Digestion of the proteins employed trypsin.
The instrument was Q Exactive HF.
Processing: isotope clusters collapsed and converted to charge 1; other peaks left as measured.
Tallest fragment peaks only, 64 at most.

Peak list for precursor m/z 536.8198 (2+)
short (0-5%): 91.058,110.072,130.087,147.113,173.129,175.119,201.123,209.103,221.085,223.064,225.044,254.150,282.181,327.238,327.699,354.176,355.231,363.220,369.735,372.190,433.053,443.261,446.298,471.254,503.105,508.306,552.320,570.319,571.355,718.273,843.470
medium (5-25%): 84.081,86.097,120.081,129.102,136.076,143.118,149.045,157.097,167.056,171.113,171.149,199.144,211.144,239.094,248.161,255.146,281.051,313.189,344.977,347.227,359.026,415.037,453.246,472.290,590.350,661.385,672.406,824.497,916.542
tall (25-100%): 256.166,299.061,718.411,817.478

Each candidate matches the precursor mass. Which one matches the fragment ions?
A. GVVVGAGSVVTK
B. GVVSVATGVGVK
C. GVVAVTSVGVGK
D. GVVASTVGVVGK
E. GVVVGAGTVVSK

A

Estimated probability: 99%
Matched peaks: 84.081 = K-NH3 immonium, 129.102 = a(2), 130.087 = y(1)-NH3, 147.113 = y(1), 157.097 = b(2), 248.161 = y(2), 256.166 = b(3), 327.238 = a(4), 347.227 = y(3), 355.231 = b(4), 446.298 = y(4), 508.306 = y(11) 2+, 590.350 = y(6), 661.385 = y(7), 718.411 = y(8), 817.478 = y(9), 916.542 = y(10)